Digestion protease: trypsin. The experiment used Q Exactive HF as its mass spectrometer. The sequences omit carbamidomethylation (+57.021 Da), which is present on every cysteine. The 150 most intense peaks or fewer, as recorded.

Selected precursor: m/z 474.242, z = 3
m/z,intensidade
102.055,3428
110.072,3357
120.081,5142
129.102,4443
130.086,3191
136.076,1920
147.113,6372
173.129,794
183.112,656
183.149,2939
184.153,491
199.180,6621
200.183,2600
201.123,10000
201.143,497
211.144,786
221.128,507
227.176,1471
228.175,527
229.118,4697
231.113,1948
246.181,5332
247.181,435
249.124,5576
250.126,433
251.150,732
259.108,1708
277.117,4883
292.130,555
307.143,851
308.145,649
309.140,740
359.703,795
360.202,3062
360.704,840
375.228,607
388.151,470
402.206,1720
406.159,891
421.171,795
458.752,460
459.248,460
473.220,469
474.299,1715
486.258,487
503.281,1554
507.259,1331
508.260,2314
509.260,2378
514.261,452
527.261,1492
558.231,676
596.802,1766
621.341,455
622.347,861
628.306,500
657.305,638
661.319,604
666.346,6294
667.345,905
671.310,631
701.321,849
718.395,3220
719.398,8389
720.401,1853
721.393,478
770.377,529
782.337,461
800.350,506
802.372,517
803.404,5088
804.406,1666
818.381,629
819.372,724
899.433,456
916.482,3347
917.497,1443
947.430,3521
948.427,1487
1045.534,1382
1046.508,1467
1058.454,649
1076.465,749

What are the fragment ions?
147.113 y1 +K, 246.181 y2 +V, 375.228 y3 +E, 503.281 y4 +Q, 666.346 y5 +Y, 803.404 y6 +H, 402.206 y6(2+), 916.482 y7 +L, 458.752 y7(2+), 1045.534 y8 +E, 596.802 y9(2+) +F, 661.319 y10(2+) +Q[+0.9840], 229.118 b2 +VQ[+0.9840], 1046.508 b8, 129.102 y1-18, 130.086 y1-17, 486.258 y4-17, 514.261 y8-18(2+), 201.123 a2, 249.124 int. Q[+0.9840]F-28, 251.150 int. LH, 277.117 int. Q[+0.9840]F, 292.130 int. YQ, 388.151 int. Q[+0.9840]FE-18, 406.159 int. Q[+0.9840]FE, 421.171 int. YQE, 527.261 int. FELH, 558.231 int. HYQE, 102.055 immonium E, 110.072 immonium H, 120.081 immonium F, 136.076 immonium Y, 250.126 int. Q[+0.9840]F-28 isotope, 667.345 y5 isotope, 804.406 y6 isotope

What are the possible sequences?
VQ[+0.9840]FELHYQEVK
Certainty: 99%

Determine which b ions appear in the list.
b2 and b8.